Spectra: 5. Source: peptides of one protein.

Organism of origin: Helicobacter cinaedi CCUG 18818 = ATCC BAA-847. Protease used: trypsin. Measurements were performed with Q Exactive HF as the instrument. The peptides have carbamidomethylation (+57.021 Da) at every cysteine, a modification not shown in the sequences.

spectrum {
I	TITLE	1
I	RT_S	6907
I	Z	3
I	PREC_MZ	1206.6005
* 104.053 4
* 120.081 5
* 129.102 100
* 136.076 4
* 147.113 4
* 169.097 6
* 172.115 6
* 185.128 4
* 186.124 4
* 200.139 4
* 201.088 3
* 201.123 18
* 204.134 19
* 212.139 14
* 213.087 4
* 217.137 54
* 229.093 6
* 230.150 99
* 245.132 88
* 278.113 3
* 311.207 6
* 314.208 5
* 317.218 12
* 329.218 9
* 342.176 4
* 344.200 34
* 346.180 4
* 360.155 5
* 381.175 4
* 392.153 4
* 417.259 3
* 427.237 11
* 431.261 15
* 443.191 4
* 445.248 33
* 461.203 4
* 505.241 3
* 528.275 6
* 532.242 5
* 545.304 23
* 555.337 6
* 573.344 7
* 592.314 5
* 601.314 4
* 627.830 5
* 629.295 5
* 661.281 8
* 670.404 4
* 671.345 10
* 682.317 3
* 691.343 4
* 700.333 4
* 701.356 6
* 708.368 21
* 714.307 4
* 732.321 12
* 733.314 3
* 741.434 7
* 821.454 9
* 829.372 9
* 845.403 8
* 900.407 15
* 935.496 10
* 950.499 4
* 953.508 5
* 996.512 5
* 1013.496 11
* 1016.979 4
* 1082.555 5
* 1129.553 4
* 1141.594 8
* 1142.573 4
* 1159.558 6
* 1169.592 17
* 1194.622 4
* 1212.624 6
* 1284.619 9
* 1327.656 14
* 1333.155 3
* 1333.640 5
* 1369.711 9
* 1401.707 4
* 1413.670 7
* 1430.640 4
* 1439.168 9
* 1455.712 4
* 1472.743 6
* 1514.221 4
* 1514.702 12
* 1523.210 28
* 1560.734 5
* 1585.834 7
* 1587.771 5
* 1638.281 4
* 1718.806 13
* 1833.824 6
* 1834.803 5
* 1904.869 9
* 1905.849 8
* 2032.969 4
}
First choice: MLVTKPAPDFTAEAIKADGTFEDSFNLYNNIGK
How sure: near certain
Matched peaks: 104.053 imm M; 120.081 imm F; 129.102 y1-H2O; 136.076 imm Y; 147.113 y1; 169.097 int(PA); 185.128 int(AI); 186.124 y2-H2O; 200.139 int(KA); 201.088 int(AE); 201.123 int(VT); 204.134 y2; 212.139 int(TK-H2O); 213.087 int(PD); 217.137 a2; 229.093 int(NN); 230.150 int(TK); 245.132 b2; 278.113 int(YN); 311.207 int(VTK-H2O); 314.208 int(LVT); 317.218 y3; 329.218 int(VTK); 342.176 int(NNI); 344.200 b3; 346.180 y6-NH3^2+; 360.155 int(PDF); 381.175 int(PAPD); 427.237 b4-H2O; 431.261 y4; 445.248 b4; 461.203 int(PDFT); 505.241 int(NLYN); 528.275 y5-NH3; 532.242 int(PDFTA); 545.304 y5; 555.337 b5-H2O; 573.344 b5; 592.314 b11-H2O^2+; 601.314 b11^2+; 627.830 b12-H2O^2+; 629.295 int(PAPDFT); 661.281 int(PDFTAE); 670.404 b6; 691.343 y6-NH3; 701.356 b13^2+; 708.368 y6; 741.434 b7; 821.454 y7; 935.496 y8; 950.499 b18^2+; 953.508 b9; 1016.979 y18^2+; 1082.555 y9; 1169.592 y10; 1284.619 y11; 1333.155 y24^2+; 1333.640 b25-NH3^2+; 1401.707 b13; 1413.670 y12; 1439.168 y26^2+; 1455.712 b27^2+; 1472.743 b14; 1514.221 y28-H2O^2+; 1514.702 y28-NH3^2+; 1523.210 y28^2+; 1560.734 y13; 1585.834 b15; 1718.806 y15; 1833.824 y16; 1904.869 y17; 2032.969 y18

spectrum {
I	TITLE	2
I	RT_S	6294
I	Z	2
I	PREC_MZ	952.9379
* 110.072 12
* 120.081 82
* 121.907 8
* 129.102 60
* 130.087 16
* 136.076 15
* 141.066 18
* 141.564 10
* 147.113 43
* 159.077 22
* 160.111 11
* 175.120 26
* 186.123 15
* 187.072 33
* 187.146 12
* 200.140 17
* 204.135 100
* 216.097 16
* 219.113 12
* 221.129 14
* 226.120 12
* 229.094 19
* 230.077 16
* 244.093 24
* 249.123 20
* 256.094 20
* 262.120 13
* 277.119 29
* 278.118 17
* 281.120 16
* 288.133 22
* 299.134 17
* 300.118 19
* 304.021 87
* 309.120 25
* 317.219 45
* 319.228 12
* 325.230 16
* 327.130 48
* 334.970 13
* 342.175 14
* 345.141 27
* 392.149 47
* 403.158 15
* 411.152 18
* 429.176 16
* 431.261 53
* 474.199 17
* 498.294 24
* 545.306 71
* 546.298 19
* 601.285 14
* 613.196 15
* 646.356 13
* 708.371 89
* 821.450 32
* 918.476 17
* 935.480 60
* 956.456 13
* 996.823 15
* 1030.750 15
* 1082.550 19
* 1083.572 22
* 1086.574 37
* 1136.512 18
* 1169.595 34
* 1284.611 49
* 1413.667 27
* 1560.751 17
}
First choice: ADGTFEDSFNLYNNIGK
How sure: near certain
Matched peaks: 120.081 imm F; 129.102 y1-H2O; 130.087 y1-NH3; 136.076 imm Y; 147.113 y1; 159.077 a2; 186.123 y2-H2O; 187.072 b2; 204.135 y2; 216.097 a3; 221.129 int(TF-CO); 229.094 int(NN); 244.093 b3; 249.123 int(TF); 262.120 int(FN); 277.119 int(FE); 317.219 y3; 327.130 b4-H2O; 342.175 int(NNI); 345.141 b4; 431.261 y4; 474.199 b5-H2O; 545.306 y5; 708.371 y6; 821.450 y7; 918.476 y8-NH3; 1082.550 y9; 1169.595 y10; 1284.611 y11; 1413.667 y12; 1560.751 y13

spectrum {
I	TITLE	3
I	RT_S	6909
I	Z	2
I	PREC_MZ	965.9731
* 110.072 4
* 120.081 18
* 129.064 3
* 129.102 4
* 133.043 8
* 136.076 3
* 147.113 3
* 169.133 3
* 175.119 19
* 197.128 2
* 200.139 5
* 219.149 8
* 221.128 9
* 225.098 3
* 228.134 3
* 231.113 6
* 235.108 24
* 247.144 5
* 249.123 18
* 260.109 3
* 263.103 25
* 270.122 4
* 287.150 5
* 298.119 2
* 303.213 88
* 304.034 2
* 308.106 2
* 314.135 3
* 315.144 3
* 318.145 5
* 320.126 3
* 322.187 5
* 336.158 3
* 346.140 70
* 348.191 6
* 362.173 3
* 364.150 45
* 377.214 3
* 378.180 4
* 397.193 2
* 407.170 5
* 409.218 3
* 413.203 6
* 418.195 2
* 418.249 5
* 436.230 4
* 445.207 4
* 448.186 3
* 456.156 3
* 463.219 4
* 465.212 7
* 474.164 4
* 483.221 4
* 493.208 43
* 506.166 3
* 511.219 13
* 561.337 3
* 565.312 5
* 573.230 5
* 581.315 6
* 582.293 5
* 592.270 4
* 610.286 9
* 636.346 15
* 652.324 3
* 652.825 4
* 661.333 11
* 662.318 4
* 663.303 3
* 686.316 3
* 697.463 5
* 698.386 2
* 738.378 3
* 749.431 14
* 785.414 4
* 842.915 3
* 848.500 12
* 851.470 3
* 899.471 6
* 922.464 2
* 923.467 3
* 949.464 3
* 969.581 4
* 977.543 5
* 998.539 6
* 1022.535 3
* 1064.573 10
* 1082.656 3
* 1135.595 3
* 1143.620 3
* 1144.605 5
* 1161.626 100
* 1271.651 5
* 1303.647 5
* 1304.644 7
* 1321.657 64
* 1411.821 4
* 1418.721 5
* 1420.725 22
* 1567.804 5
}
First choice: DFTFVCPSEVIAFDKR
How sure: near certain
Matched peaks: 120.081 imm F; 133.043 imm C(cam); 175.119 y1; 219.149 int(FV-CO); 221.128 int(FT-CO); 231.113 int(FT-H2O); 235.108 a2; 247.144 int(FV); 249.123 int(FT); 260.109 int(VC); 263.103 b2; 303.213 y2; 314.135 int(PSE); 336.158 a3; 346.140 b3-H2O; 348.191 int(TFV); 364.150 b3; 413.203 int(PSEV); 474.164 int(CPSE); 483.221 a4; 493.208 b4-H2O; 511.219 b4; 565.312 y4; 581.315 y10^2+; 582.293 a5; 610.286 b5; 636.346 y5; 652.324 y11-H2O^2+; 652.825 y11-NH3^2+; 661.333 y11^2+; 749.431 y6; 848.500 y7; 977.543 y8; 1064.573 y9; 1143.620 y10-H2O; 1144.605 y10-NH3; 1161.626 y10; 1303.647 y11-H2O; 1304.644 y11-H2O isotope; 1321.657 y11; 1420.725 y12; 1567.804 y13

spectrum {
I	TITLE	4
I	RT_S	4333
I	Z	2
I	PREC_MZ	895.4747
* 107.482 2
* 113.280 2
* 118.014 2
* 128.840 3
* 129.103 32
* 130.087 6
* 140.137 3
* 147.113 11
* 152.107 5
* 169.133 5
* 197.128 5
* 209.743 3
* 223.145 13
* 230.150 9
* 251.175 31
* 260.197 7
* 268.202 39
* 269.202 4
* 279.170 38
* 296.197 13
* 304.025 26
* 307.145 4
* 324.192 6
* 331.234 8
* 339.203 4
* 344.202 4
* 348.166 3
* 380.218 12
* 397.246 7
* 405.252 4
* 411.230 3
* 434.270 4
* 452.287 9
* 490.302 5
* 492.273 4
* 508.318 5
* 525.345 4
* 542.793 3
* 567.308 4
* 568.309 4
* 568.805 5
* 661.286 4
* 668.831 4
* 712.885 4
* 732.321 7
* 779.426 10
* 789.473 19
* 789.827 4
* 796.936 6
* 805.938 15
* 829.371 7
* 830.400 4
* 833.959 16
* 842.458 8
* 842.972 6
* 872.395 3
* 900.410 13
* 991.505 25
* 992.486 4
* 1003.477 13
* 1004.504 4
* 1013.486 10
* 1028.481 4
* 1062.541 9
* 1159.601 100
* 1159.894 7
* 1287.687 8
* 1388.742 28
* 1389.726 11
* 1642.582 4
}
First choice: [+42.0106]-M[+15.9949]LVTKPAPDFTAEAIK
How sure: near certain
Matched peaks: 129.103 y1-H2O; 130.087 y1-NH3; 147.113 y1; 260.197 y2; 331.234 y3; 661.286 int(PDFTAE); 779.426 y7; 991.505 y9; 1062.541 y10; 1159.601 y11; 1287.687 y12; 1388.742 y13

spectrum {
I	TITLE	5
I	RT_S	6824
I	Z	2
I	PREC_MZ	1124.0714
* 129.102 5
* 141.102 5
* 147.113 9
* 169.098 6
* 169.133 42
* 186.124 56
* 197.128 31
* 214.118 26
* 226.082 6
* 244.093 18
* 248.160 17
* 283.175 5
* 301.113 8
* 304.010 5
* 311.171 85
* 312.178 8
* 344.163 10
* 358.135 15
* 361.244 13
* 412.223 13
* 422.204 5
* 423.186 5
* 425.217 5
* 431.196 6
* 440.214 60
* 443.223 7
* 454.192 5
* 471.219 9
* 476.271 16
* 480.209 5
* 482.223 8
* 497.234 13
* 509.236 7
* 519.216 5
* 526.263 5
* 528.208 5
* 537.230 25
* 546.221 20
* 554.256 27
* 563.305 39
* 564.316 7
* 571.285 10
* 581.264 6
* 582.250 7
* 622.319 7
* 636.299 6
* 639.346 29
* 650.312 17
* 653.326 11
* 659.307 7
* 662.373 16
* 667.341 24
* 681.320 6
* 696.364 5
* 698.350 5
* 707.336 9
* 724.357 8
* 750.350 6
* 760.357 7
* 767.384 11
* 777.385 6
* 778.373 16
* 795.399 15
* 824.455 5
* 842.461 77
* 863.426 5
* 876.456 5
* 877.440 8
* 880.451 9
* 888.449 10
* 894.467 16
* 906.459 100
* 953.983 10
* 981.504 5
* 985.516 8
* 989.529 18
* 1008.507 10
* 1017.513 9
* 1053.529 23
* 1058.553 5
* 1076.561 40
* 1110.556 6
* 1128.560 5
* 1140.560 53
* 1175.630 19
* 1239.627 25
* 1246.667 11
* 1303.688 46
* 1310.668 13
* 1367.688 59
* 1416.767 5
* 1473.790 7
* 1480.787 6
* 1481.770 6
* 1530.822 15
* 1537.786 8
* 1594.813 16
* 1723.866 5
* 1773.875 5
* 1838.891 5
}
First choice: NVPVNEGGIGAVSFPM[+15.9949]VSDLTK
How sure: near certain
Matched peaks: 129.102 y1-H2O; 147.113 y1; 169.133 int(VP-CO); 186.124 a2; 197.128 int(VP); 214.118 b2; 226.082 int(NE-H2O); 244.093 int(NE); 248.160 y2; 283.175 a3; 301.113 int(NEG); 311.171 b3; 344.163 int(PM[+15.9949]V); 358.135 int(NEGG); 361.244 y3; 431.196 int(PM[+15.9949]VS); 440.214 int(PVNE); 476.271 y4; 497.234 int(PVNEG); 546.221 int(PM[+15.9949]VSD); 554.256 int(PVNEGG); 563.305 y5; 636.299 b6-NH3; 653.326 b6; 659.307 int(PM[+15.9949]VSDL); 662.373 y6; 842.461 y8-CH4SO; 863.426 b9-NH3; 880.451 b9; 888.449 y8-H2O; 906.459 y8; 985.516 y20-CH4SO^2+; 989.529 y9-CH4SO; 1008.507 b11; 1017.513 y20^2+; 1053.529 y9; 1076.561 y10-CH4SO; 1140.560 y10; 1175.630 y11-CH4SO; 1239.627 y11; 1246.667 y12-CH4SO; 1303.688 y13-CH4SO; 1310.668 y12; 1367.688 y13; 1416.767 y14-CH4SO; 1473.790 y15-CH4SO; 1530.822 y16-CH4SO; 1537.786 y15; 1594.813 y16; 1723.866 y17

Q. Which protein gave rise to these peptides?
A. 26 kDa antigen (ahpC, A0AAI8QGK0).

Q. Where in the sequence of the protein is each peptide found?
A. MLVTKPAPDFTAEAIK (1-16), MLVTKPAPDFTAEAIKADGTFEDSFNLYNNIGK (1-33), ADGTFEDSFNLYNNIGK (17-33), DFTFVCPSEVIAFDKR (44-59), NVPVNEGGIGAVSFPMVSDLTK (86-107).

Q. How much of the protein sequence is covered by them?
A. Out of 198 residues, 71; that is 36%.